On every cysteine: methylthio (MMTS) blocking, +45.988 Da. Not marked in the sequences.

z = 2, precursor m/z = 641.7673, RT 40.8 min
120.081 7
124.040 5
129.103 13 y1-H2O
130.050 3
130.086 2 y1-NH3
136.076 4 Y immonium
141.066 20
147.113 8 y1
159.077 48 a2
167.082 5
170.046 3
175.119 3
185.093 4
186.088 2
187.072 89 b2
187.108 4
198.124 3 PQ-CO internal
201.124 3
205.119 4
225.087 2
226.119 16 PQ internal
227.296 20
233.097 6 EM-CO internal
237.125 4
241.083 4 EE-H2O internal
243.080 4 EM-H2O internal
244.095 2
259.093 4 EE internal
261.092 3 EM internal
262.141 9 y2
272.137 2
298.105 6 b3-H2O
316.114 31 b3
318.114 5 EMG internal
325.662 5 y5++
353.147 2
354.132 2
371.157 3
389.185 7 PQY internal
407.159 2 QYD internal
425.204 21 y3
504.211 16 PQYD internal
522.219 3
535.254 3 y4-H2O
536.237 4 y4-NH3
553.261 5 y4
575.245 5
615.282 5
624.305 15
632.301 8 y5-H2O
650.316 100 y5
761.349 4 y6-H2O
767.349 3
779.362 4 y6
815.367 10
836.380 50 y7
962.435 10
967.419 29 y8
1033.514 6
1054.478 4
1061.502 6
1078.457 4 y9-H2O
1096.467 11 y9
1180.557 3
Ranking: {"GEEMGEPQYDK": "very high"}
PTMs: none
Monoisotopic mass: 1281.5183 Da
Intensity explained: 75%
Cleavages seen: 9 of 10
Measured neutral mass: 1281.520 Da
Residues whose order the peaks leave open: G1-E2

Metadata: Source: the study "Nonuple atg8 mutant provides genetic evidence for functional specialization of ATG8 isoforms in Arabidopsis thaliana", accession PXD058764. The sample was taken from Arabidopsis thaliana. Experimental condition: strain: Col-0; material: seedlings, 7-day-old; extract: streptavidin pull-down of biotinylated proteins, on-bead trypsin digest. enzyme=trypsin. These are HCD spectra acquired on Orbitrap Exploris 480.